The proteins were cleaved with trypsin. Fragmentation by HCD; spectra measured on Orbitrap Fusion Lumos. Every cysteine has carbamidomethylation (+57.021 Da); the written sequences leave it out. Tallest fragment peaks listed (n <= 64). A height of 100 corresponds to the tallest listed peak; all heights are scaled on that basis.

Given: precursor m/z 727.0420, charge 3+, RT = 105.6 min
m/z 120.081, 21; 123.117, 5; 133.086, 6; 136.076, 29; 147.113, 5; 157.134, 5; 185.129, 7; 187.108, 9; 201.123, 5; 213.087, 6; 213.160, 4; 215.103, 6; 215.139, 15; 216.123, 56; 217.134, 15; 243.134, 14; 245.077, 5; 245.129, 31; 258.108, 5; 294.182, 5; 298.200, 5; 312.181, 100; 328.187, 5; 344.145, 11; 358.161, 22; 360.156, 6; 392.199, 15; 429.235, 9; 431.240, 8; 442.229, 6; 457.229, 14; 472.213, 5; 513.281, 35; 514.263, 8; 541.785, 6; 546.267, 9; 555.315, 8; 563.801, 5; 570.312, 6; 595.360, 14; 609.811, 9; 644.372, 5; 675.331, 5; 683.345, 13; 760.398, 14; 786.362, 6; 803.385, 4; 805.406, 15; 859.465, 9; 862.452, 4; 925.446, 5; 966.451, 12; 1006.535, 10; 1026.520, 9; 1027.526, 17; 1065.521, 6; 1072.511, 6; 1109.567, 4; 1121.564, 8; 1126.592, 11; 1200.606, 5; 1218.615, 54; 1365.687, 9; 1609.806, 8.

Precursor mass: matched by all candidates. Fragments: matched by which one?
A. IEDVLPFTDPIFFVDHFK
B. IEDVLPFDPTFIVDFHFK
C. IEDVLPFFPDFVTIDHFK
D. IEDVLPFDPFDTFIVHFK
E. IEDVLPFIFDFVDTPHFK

C

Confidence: 0.99
Fragment assignments: 216.12: y(3)++, 1218.62: y(10), 245.13: internal PF, 358.16: b(3), 120.08: immonium F, 805.41: y(13)++, 215.14: a(2), 392.20: internal PFF, 217.13: internal PF-CO, 243.13: b(2), 760.40: y(6), 457.23: b(4), 683.35: y(11)++, 344.15: internal EDV, 1006.54: y(8), 429.24: a(4), 546.27: y(4), 1365.69: y(11), 859.47: y(7), 187.11: internal DV-CO, 609.81: y(10)++, 431.24: y(3), 1121.56: y(9), 1609.81: y(13), 215.10: internal DV, 570.31: b(5), 360.16: internal FPD, 213.09: internal PD, 201.12: internal VT, 328.19: internal DVL, 147.11: y(1), 294.18: y(2), 1200.61: y(10)-H2O, 245.08: internal ED, 213.16: internal VL